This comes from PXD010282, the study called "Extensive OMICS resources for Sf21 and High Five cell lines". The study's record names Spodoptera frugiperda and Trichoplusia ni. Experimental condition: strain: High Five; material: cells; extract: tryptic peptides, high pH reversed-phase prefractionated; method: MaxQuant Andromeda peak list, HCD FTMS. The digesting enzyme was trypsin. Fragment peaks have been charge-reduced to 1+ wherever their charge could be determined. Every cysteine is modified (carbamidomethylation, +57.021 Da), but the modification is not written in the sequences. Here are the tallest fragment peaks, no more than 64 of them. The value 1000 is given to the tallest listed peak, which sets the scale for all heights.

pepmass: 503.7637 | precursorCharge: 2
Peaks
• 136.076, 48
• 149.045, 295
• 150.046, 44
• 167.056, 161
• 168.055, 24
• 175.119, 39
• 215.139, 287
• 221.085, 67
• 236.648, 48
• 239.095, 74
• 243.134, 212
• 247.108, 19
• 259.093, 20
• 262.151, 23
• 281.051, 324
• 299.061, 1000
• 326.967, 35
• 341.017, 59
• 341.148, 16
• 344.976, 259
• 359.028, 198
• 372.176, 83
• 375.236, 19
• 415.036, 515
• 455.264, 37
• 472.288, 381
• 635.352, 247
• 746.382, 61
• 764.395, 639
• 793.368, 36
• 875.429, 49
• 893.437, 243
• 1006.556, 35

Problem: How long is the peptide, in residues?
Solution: 8 residues in total.

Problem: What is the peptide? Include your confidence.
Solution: LEEYPLSR
Match confidence: firm, 99%

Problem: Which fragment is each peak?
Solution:
- Imm-Y, 136.08
- y1, 175.12
- a2, 215.14
- y4^2+, 236.65
- b2, 243.13
- internal EE, 259.09
- y2, 262.15
- b3, 372.18
- y3, 375.24
- y4-17, 455.26
- y4, 472.29
- y5, 635.35
- y6-18, 746.38
- y6, 764.40
- y7-18, 875.43
- y7, 893.44

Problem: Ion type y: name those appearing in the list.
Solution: y1, y2, y3, y4, y5, y6 and y7.

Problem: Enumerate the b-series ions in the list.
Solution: b2 and b3.

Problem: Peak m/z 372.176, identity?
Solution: m/z 372.176 is labelled b3, which refers to the first 3 residues (LEE), charge 1+.